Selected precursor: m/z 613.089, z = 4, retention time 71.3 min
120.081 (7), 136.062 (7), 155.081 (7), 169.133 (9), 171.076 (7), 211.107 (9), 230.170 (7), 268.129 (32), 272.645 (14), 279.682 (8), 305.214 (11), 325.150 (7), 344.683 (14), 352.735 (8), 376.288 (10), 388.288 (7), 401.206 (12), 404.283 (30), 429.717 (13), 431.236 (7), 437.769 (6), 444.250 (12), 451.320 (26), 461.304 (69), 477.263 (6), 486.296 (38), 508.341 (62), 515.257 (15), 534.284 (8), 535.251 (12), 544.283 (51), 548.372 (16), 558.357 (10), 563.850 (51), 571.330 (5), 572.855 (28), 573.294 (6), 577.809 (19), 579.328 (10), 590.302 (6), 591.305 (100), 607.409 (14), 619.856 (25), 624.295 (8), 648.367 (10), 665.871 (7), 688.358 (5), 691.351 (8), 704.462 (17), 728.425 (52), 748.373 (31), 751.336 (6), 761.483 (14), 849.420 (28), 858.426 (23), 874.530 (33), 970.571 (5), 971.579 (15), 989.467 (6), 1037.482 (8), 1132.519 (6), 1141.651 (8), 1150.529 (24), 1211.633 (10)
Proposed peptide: [TMTpro]-VGPP[Oxidation]GPSGNAGPP[Oxidation]GPP[Oxidation]GPVGK[TMTpro] (confidence 0.75); alternatively anything else (confidence 0.25)
Identified fragments: 451.320 y1; 508.341 y2; 607.409 y3; 704.462 y4; 352.735 y4^2; 761.483 y5; 874.530 y6; 437.769 y6^2; 971.579 y7; 486.296 y7^2; 1141.651 y9; 571.330 y9^2; 619.856 y10^2; 648.367 y11^2; 404.283 b1; 461.304 b2; 558.357 b3; 728.425 b5; 1211.633 b11; 376.288 a1; 155.081 int(GP); 171.076 int(P[Oxidation]G); 211.107 int(PP[Oxidation]); 268.129 int(GPP[Oxidation]); 325.150 int(GPP[Oxidation]G); 535.251 int(PP[Oxidation]GPP[Oxidation]G); 305.214 intact tag

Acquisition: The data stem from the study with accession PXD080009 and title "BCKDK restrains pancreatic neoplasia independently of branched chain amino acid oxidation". organism=Mus musculus. Mouse pancreas tissue from a KRAS G12D PanIN model was analysed to study the role of BCKDK and BCKDH complex loss in pancreatic neoplasia. Phosphopeptides were enriched and quantified with TMT 16-plex labelling. Recorded for this sample: material: pancreas tissue; extract: phosphopeptide enrichment (Fe-NTA). For digestion, trypsin was used. Fragmentation was carried out by HCD, with Orbitrap Fusion Lumos as the instrument.